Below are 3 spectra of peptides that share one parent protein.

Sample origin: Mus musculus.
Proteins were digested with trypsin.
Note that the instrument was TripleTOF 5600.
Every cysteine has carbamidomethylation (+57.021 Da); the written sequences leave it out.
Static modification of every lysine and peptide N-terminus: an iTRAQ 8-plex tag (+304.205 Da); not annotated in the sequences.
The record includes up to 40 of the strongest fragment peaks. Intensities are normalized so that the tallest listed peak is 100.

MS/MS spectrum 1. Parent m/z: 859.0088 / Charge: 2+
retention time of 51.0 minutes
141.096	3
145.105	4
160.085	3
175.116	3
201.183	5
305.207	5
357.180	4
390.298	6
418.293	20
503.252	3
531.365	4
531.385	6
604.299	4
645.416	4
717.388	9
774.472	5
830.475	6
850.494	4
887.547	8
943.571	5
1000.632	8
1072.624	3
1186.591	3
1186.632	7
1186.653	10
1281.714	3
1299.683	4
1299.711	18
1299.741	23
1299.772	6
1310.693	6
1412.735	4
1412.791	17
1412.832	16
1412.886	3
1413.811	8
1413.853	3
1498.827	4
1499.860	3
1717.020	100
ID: IINELILTAQER (99%)
Explained peaks: {"y1": 175.116, "a1": 390.298, "b1": 418.293, "y4": 503.252, "b2": 531.385, "y5": 604.299, "b3": 645.416, "y6": 717.388, "b4": 774.472, "y7": 830.475, "p-17^2+": 850.494, "b5": 887.547, "y8": 943.571, "b6": 1000.632, "y10": 1186.653, "y11-18": 1281.714, "y11": 1299.741, "b10": 1413.853, "p": 1717.020}

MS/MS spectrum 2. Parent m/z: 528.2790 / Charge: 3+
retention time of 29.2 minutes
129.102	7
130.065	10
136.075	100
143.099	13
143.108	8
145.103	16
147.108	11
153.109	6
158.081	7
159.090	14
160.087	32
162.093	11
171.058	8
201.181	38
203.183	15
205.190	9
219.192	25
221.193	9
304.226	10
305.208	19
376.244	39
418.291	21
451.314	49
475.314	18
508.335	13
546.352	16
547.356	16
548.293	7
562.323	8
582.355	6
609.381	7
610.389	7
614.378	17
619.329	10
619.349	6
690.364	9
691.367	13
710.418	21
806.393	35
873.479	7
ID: AWEDYYK (99%)
Explained peaks: {"Imm-Y": 136.075, "Imm-W": 159.090, "intact tag": 305.208, "b1": 376.244, "y1": 451.314, "b2": 562.323, "y2": 614.378, "b3": 691.367, "b4": 806.393}

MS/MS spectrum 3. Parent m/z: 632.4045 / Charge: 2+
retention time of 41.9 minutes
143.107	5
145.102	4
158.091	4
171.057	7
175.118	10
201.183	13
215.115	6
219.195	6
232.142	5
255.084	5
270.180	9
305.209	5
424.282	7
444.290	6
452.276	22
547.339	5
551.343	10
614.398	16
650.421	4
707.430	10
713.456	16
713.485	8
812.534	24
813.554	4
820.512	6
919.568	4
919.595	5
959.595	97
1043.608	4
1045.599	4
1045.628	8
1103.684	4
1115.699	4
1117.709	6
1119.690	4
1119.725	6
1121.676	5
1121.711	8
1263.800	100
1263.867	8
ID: FVVGIVIGR (99%)
Explained peaks: {"y1-17": 158.091, "y1": 175.118, "y2-17": 215.115, "y2": 232.142, "internal VGI": 270.180, "intact tag": 305.209, "a1": 424.282, "y4": 444.290, "b1": 452.276, "b2": 551.343, "y6": 614.398, "b3": 650.421, "b4": 707.430, "y7": 713.456, "y8": 812.534, "b5": 820.512, "b6": 919.595, "p": 1263.800}

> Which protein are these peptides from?
Far upstream element (FUSE) binding protein 3 (Fubp3, Q3TIX6).

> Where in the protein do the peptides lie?
FVVGIVIGR (263-271), IINELILTAQER (316-327), AWEDYYK (516-522).

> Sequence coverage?
The protein has 575 residues and they cover 28 of them (5%).